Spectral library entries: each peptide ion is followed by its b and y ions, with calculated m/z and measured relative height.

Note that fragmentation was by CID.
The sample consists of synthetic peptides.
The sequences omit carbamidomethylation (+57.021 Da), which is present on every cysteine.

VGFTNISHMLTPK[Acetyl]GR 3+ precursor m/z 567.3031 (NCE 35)
232.140, 30 = y(2); 250.153, 150 = y(4)++
300.677, 170 = y(5)++; 304.166, 60 = b(3)
357.219, 10 = y(6)++; 402.246, 60 = y(3)
405.213, 20 = b(4); 422.739, 20 = y(7)++
428.719, 10 = b(8)++; 491.269, 140 = y(8)++
494.239, 70 = b(9)++; 499.299, 999 = y(4)
519.256, 40 = b(5); 534.785, 300 = y(9)++
550.781, 260 = b(10)++; 591.327, 110 = y(10)++
600.346, 400 = y(5); 601.305, 589 = b(11)++
632.340, 80 = b(6); 648.348, 270 = y(11)++
698.872, 559 = y(12)++; 713.430, 90 = y(6)
719.372, 50 = b(7); 734.884, 20 = b(13)++
763.395, 130 = b(14)++; 772.406, 619 = y(13)++
800.917, 669 = y(14)++; 844.471, 20 = y(7)
856.431, 30 = b(8); 987.472, 30 = b(9)
1100.556, 50 = b(10); 1201.603, 80 = b(11)

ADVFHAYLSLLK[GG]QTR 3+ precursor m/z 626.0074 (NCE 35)
187.071, 10 = b(2); 276.167, 140 = y(2)
286.140, 40 = b(3); 323.685, 80 = y(4)++
380.227, 330 = y(5)++; 404.225, 569 = y(3)
433.208, 20 = b(4); 436.769, 220 = y(6)++
459.229, 60 = b(8)++; 480.285, 130 = y(7)++
502.745, 80 = b(9)++; 536.827, 200 = y(8)++
559.287, 130 = b(10)++; 570.267, 70 = b(5)
615.830, 80 = b(11)++; 618.359, 30 = y(9)++
641.304, 50 = b(6); 646.363, 999 = y(4)
653.878, 90 = y(10)++; 722.407, 300 = y(11)++
736.898, 100 = b(12)++; 759.447, 559 = y(5)
795.941, 380 = y(12)++; 800.928, 120 = b(13)++
804.367, 120 = b(7); 845.475, 140 = y(13)++
851.452, 170 = b(14)++; 872.531, 90 = y(6)
902.989, 20 = y(14)++; 917.452, 230 = b(8)
959.563, 120 = y(7); 1004.484, 190 = b(9)
1072.647, 10 = y(8); 1117.568, 140 = b(10)
1230.652, 120 = b(11)

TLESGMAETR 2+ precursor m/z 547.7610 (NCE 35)
175.119, 20 = y(1); 215.139, 280 = b(2)
276.167, 100 = y(2); 344.182, 130 = b(3)
405.209, 110 = y(3); 431.214, 100 = b(4)
440.695, 100 = y(8)++; 476.246, 200 = y(4)
488.235, 50 = b(5); 497.237, 40 = y(9)++
607.287, 100 = y(5); 619.276, 80 = b(6)
664.308, 190 = y(6); 690.313, 60 = b(7)
751.340, 480 = y(7); 819.355, 70 = b(8)
880.383, 999 = y(8); 920.403, 20 = b(9)

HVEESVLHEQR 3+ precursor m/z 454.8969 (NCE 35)
175.119, 30 = y(1); 237.135, 260 = b(2)
285.143, 509 = y(4)++; 291.630, 20 = b(5)++
303.178, 400 = y(2); 341.685, 270 = y(5)++
366.177, 20 = b(3); 391.219, 30 = y(6)++
432.220, 400 = y(3); 434.735, 160 = y(7)++
466.235, 120 = b(8)++; 495.220, 80 = b(4)
499.257, 100 = y(8)++; 530.757, 450 = b(9)++
563.778, 999 = y(9)++; 569.279, 679 = y(4)
582.252, 140 = b(5); 594.786, 30 = b(10)++
613.312, 430 = y(10)++; 681.320, 290 = b(6)
682.363, 300 = y(5); 781.432, 20 = y(6)
794.404, 250 = b(7); 868.464, 30 = y(7)
997.506, 10 = y(8)